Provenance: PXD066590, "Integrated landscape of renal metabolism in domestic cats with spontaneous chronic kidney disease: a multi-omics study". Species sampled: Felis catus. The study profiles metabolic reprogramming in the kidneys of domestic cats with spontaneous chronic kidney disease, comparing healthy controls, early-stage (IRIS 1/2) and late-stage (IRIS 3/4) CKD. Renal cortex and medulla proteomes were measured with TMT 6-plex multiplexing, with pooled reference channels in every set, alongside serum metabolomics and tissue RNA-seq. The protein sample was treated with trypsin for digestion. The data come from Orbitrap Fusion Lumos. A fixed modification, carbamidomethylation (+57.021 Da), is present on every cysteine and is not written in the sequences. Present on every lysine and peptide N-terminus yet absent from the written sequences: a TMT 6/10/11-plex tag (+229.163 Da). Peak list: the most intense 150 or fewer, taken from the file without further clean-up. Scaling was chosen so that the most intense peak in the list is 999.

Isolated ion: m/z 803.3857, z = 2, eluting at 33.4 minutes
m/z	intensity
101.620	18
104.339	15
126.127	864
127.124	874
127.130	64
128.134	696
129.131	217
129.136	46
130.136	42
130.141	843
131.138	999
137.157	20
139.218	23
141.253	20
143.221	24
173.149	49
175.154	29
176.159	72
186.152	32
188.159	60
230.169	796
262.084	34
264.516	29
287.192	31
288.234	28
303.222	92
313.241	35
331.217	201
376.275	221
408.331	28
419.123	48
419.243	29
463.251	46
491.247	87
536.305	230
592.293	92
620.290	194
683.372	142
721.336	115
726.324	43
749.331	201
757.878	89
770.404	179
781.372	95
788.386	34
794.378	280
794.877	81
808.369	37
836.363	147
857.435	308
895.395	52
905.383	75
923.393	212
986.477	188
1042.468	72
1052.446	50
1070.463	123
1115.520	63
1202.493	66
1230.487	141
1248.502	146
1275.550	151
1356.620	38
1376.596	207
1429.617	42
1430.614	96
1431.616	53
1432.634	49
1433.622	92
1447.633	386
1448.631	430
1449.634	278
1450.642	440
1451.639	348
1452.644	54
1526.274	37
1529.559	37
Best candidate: TCEESSFCK (secure, 99%)
PTMs: only the fixed ones; Molecular formula: C61[13C]8H110N14[15N]2O23S2; Monoisotopic mass: 1604.7580 Da; Mass error: -0.7 ppm; Cleavages seen: 8 of 8; From protein: Glucosidase II alpha subunit (GANAB, A0ABI8ARR4); Residues the ladder does not order: none
Fragment ions:
131.138 tag reporter
127.124 tag reporter
126.127 tag reporter
130.141 tag reporter
230.169 cleaved tag
128.134 tag reporter
857.435 y5
794.378 p-H2O++
536.305 y2
376.275 y1
129.131 tag reporter
923.393 b6
331.217 b1
749.331 b4
620.290 b3
986.477 y6
770.404 y4
1275.550 y8
836.363 b5
683.372 y3
1230.487 b8
1070.463 b7
721.336 a4
303.222 a1
592.293 a3
491.247 b2
794.877 p-H2O++ iso1
905.383 b6-H2O
1042.468 a7
1202.493 a8
127.130 tag reporter
1115.520 y7
895.395 a6
1052.446 b7-H2O
419.123 int CEE
129.136 tag reporter
463.251 a2
130.136 tag reporter
808.369 a5